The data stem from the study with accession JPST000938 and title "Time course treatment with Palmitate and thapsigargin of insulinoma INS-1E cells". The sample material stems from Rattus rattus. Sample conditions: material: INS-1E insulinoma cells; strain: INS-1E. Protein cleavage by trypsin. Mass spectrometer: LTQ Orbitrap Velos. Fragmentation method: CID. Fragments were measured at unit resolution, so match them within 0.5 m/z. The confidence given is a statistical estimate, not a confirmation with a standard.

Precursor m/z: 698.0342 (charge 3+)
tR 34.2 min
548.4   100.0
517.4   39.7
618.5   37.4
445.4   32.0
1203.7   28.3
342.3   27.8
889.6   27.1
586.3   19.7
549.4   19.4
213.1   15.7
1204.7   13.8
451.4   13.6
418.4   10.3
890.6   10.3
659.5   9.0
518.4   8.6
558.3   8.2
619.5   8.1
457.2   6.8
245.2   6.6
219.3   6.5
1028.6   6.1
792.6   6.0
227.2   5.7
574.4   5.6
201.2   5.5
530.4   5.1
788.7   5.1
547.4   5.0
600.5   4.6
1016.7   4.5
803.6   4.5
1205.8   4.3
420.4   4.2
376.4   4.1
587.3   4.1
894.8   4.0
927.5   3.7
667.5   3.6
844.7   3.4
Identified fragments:
418.4	b(1)
445.4	y(5)++
451.4	y(1)
517.4	b(2)
518.4	b(2) isotope
530.4	y(2)-H2O
548.4	y(2)
549.4	y(2) isotope
600.5	b(3)-H2O
618.5	b(3)
619.5	b(3) isotope
659.5	y(3)-H2O
788.7	y(11)++
792.6	y(4)
844.7	b(5)
889.6	y(5)
890.6	y(5) isotope
1203.7	b(8)
1204.7	b(8) isotope
Peptide: (itraq8)-LVTPEDDEPDEPK(itraq8) (almost certain)
Elemental formula: C77[13C]14H146N20[15N]2O33 | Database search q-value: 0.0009 | Protein: Protein VAC14 homolog (Vac14, Q80W92) | Location: 331-343